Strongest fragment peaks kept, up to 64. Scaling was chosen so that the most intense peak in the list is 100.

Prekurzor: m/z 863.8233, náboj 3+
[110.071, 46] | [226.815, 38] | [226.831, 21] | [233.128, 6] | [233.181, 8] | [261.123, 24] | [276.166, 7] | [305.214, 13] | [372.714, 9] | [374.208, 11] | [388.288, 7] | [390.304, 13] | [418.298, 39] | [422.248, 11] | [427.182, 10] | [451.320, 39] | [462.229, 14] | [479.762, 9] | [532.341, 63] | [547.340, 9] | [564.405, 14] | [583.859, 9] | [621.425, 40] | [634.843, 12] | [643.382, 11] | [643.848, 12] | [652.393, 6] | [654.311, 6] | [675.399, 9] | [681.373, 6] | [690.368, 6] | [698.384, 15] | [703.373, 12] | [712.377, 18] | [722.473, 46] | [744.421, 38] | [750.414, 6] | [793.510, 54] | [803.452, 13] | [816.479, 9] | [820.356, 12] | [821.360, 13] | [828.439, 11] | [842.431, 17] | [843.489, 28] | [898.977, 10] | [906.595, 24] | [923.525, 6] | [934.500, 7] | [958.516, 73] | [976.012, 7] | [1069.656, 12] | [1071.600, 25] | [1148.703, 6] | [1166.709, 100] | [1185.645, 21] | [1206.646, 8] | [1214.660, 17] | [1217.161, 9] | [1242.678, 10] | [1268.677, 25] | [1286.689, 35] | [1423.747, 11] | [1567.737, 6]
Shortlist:
1) [+304.2071]-LNPDVDINTHPYIATGLK[+304.2071] | 0.99
Formula: C105[13C]14H191N25[15N]4O34
Theoretical neutral mass: 2588.4459 Da
Precursor mass error: +0.8 ppm
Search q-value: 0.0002
Protein's organism: Bdellovibrio bacteriovorus
Stretches of unproven order: P3-D4
Matched peaks:
[110.071, 46] = immonium H | [226.815, 38] = ? | [226.831, 21] = ? | [233.128, 6] = int(PY-CO) | [233.181, 8] = ? | [261.123, 24] = int(PY) | [276.166, 7] = ? | [305.214, 13] = tag ion | [372.714, 9] = ? | [374.208, 11] = int(PYI) | [388.288, 7] = ? | [390.304, 13] = a1+ | [418.298, 39] = b1+ | [422.248, 11] = ? | [427.182, 10] = int(PDVD) | [451.320, 39] = y1+ | [462.229, 14] = ? | [479.762, 9] = ? | [532.341, 63] = b2+ | [547.340, 9] = ? | [564.405, 14] = y2+ | [583.859, 9] = y8++ | [621.425, 40] = y3+ | [634.843, 12] = ? | [643.382, 11] = y9-H2O++ | [643.848, 12] = ? | [652.393, 6] = y9++ | [654.311, 6] = int(PDVDIN) | [675.399, 9] = ? | [681.373, 6] = ? | [690.368, 6] = ? | [698.384, 15] = ? | [703.373, 12] = b10-H2O++ | [712.377, 18] = b10++ | [722.473, 46] = y4+ | [744.421, 38] = b4+ | [750.414, 6] = ? | [793.510, 54] = y5+ | [803.452, 13] = ? | [816.479, 9] = y12++ | [820.356, 12] = ? | [821.360, 13] = ? | [828.439, 11] = ? | [842.431, 17] = b12++ | [843.489, 28] = b5+ | [898.977, 10] = b13++ | [906.595, 24] = y6+ | [923.525, 6] = y14++ | [934.500, 7] = b14++ | [958.516, 73] = b6+ | [976.012, 7] = b15-H2O++ | [1069.656, 12] = y7+ | [1071.600, 25] = b7+ | [1148.703, 6] = y8-H2O+ | [1166.709, 100] = y8+ | [1185.645, 21] = b8+ | [1206.646, 8] = ? | [1214.660, 17] = ? | [1217.161, 9] = ? | [1242.678, 10] = ? | [1268.677, 25] = b9-H2O+ | [1286.689, 35] = b9+ | [1423.747, 11] = b10+ | [1567.737, 6] = ?
Probable second peptide in the scan: [+304.2071]-IEQQLTTGAGFK[+304.2071]PIDGNHIGWDGETR [z=4] - y2+ = 276.166; y4+ = 462.229; b2+ = 547.340; b3+ = 675.399; b4+ = 803.452; y7+ = 820.356

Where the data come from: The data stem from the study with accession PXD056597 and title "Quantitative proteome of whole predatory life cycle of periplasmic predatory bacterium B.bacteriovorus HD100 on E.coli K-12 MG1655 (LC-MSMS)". This sample is of Bdellovibrio bacteriovorus HD100 origin. Experimental condition: strain: HD100 and K-12 MG1655; material: cell pellet; genotype: wild type; medium: Ca/HEPES buffer. Protease used: trypsin. Acquisition instrument: Orbitrap Fusion Lumos.